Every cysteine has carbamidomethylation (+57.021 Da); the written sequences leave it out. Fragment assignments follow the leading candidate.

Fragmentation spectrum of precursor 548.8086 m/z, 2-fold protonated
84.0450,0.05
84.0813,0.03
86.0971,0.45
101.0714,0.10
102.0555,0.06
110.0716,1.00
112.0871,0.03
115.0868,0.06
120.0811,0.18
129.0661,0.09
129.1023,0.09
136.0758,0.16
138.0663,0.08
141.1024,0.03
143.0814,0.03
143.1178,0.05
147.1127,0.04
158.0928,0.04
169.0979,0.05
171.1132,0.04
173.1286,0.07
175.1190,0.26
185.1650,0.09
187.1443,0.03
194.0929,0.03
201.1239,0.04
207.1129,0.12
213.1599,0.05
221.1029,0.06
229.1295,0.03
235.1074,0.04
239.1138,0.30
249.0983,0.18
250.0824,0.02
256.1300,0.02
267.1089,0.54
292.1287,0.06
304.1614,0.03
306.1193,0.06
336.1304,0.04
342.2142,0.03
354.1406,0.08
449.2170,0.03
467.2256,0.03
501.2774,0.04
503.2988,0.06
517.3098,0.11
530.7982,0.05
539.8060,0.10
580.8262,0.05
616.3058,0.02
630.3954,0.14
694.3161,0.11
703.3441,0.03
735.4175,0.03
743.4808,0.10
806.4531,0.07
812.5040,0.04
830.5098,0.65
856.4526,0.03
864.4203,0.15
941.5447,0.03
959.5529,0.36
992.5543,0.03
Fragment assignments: 84.0450 is imm E-H2O, 86.0971 is imm L/I, 102.0555 is imm E, 110.0716 is imm H, 112.0871 is imm R-NH3, 158.0928 is y1-NH3, 173.1286 is internal SI-CO, 175.1190 is y1, 201.1239 is internal SI, 229.1295 is y2-NH3, 239.1138 is a2, 249.0983 is b2-H2O, 267.1089 is b2, 336.1304 is b3-H2O, 342.2142 is y3-NH3, 354.1406 is b3, 449.2170 is b4-H2O, 467.2256 is b4, 517.3098 is y5, 539.8060 is precursor-H2O++, 630.3954 is y6, 743.4808 is y7, 812.5040 is y8-H2O, 830.5098 is y8, 941.5447 is y9-H2O, 959.5529 is y9
Best match: HESILSALAR, 0.99
Molecular formula: C47H81N15O15 | Calculated monoisotopic mass: 1095.6037 Da | Error: -0.9 ppm | Share of listed intensity explained: 67% | Bonds covered: 6 of 9 | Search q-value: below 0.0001 | Source protein: 3-dehydroquinate dehydratase (aroD, Q0RS87) | Organism: Frankia alni | Precursor neutral mass: 1095.603 Da | Order not shown by the fragments: S6-A9

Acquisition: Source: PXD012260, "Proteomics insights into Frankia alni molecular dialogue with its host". The biological source of the sample is Frankia alni ACN14a. Sample conditions: strain: ACN14a. The protease used was trypsin. Analysis was carried out on Q Exactive.